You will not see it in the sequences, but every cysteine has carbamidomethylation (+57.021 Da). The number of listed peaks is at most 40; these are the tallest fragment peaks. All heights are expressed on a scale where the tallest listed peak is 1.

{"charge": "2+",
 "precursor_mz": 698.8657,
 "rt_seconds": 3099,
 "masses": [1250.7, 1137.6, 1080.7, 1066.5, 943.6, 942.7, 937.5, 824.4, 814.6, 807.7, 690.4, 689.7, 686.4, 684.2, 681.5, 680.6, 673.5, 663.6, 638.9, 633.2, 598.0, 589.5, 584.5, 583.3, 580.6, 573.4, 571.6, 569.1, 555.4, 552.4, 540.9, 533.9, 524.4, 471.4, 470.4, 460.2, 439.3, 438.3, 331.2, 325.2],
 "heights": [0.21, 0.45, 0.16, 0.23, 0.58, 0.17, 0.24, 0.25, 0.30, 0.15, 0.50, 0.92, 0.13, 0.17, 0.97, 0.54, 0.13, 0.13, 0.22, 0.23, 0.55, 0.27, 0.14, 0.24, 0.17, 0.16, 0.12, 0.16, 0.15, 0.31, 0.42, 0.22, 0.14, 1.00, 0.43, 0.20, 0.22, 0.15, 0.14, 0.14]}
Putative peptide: MANHEQIIEAIK
Match probability: 99%
Elemental formula: C60H101N17O19S
Monoisotopic mass: 1395.7180 Da
Mass error: -0.8 ppm
Backbone bonds with an ion: 10 of 11
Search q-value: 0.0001
Source protein: Large ribosomal subunit protein bL12 (rplL, A6QEJ2)
Residues: 1-12
Measured neutral mass: 1395.717 Da
Order not shown by the fragments: M1-A2
Matched peaks: y3 at 331.2; y4 at 460.2; b9^2+ at 533.9; y9^2+ at 540.9; y5-H2O at 555.4; y5 at 573.4; b5 at 583.3; y10^2+ at 598.0; y6 at 686.4; parent-H2O^2+ at 689.7; y7 at 814.6; b7 at 824.4; b8 at 937.5; y8 at 943.6; b9 at 1066.5; y9 at 1080.7; b10 at 1137.6; b11 at 1250.7

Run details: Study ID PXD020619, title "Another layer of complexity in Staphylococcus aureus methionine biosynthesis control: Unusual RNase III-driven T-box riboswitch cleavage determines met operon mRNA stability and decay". The sample was sourced from Staphylococcus aureus subsp. aureus str. Newman. Protease for the digest: trypsin. Dissociation method: CID. The fragment scans are low resolution (about ±0.5 m/z).